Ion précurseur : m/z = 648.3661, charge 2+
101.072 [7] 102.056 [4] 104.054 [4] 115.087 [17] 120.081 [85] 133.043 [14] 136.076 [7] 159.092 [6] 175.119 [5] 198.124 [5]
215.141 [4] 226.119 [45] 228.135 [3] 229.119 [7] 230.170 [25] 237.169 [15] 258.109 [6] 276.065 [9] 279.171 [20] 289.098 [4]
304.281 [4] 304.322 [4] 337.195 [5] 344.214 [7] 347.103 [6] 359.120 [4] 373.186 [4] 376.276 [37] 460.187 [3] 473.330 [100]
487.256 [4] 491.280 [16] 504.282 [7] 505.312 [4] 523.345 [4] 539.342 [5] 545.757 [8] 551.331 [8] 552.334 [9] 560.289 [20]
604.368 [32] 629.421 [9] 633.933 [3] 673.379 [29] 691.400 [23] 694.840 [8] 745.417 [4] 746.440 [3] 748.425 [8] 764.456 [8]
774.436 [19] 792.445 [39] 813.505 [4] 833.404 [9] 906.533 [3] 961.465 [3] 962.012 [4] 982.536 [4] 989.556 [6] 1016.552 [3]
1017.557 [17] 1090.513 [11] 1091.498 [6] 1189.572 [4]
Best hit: (tmt)-NFLSTPQFL
Assignment confidence: very high
Modifications: a TMT 6/10/11-plex tag on the N-terminus; Formula: C59[13C]4H95N12[15N]O16; Explained intensity: 39%; Bond coverage: 6 of 8; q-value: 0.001; Observed mass: 1294.718 Da; Cleavage: one end was not made by the enzyme; Residues whose order the peaks leave open: P6-Q7, F8-L9
Ions assigned: 279.171 y2 | 504.282 y4 | 344.214 b1 | 491.280 b2 | 604.368 b3 | 691.400 b4 | 792.445 b5 | 1017.557 b7 | 487.256 y4-NH3 | 774.436 b5-H2O | 764.456 a5 | 989.556 a7 | 373.186 int. PQF | 101.072 immonium Q | 120.081 immonium F | 230.170 cleaved tag

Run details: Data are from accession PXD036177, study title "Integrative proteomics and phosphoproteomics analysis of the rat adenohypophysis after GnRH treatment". Taxon: Rattus norvegicus. The sample: material: adenohypophysis; multiplexed conditions: negative control and GnRH (gonadorelin) treated. Digested with trypsin. Setup: Q Exactive HF, HCD.